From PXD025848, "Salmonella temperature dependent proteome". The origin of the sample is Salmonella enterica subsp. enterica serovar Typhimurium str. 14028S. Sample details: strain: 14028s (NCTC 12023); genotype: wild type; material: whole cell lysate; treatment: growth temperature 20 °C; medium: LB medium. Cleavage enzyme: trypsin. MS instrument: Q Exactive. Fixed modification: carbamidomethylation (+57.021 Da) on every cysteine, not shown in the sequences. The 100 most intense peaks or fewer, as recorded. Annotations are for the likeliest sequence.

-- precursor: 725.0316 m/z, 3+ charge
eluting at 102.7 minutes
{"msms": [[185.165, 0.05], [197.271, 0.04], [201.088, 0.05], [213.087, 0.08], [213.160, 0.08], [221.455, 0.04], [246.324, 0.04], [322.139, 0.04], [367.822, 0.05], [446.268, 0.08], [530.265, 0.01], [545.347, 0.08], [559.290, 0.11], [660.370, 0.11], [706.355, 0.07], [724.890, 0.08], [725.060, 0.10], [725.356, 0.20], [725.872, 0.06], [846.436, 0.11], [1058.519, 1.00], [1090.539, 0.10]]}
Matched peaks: 185.165 [a2]; 213.087 [internal PD]; 213.160 [b2]; 446.268 [y4]; 545.347 [y5]; 660.370 [y6]; 846.436 [y8]; 1058.519 [y10]
Rank 1: LVLEGANGPTYPDADDVLASR (0.90)
Modified residues: none
Chemical formula: C94H149N25O34
Calculated monoisotopic mass: 2172.0699 Da
Precursor mass error: +1.4 ppm
Intensity explained: 62%
Backbone bonds with an ion: 6 of 20
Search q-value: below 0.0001
Observed mass: 2172.073 Da
Order not fixed by the main ion series: L1-V2, L3-Y11, P12-D13, A14-D15, L18-R21